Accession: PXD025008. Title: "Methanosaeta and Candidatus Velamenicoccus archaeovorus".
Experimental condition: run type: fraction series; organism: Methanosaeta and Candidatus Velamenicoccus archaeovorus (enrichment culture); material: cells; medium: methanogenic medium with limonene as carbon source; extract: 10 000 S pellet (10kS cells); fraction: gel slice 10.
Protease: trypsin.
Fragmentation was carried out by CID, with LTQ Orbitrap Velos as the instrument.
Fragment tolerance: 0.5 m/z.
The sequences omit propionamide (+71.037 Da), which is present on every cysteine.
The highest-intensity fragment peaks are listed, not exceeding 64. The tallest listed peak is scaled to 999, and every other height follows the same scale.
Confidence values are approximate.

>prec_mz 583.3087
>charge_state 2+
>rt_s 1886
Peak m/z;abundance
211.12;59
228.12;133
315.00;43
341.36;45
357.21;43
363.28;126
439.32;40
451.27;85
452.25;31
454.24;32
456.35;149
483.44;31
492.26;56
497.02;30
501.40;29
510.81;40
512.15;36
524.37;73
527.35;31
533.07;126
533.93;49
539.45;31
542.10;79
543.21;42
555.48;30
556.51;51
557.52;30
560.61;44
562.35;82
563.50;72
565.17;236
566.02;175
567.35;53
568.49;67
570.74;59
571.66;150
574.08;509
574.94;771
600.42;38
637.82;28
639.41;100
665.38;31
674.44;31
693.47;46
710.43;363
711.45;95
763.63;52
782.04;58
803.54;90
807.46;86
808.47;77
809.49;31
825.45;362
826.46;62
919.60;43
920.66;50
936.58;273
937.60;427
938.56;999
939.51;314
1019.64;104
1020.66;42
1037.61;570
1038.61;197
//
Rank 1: KVLDAFESEK
Match probability: 99%
Modified residues: none; Calculated monoisotopic mass: 1164.6027 Da; Cleavages seen: 8 of 9; Neutral mass: 1164.603 Da; Order not fixed by the main ion series: S8-E9
Fragment assignments: b2 (228.12) | b3 (341.36) | y3 (363.28) | b4-NH3 (439.32) | b4 (456.35) | y4 (492.26) | b5 (527.35) | precursor-H2O^2+ (574.08) | y5 (639.41) | b6 (674.44) | y6-NH3 (693.47) | y6 (710.43) | y6 iso1 (711.45) | b7 (803.54) | y7-H2O (807.46) | y7 (825.45) | y7 iso1 (826.46) | y8 (938.56) | y8 iso1 (939.51) | b9 (1019.64) | y9 (1037.61) | y9 iso1 (1038.61)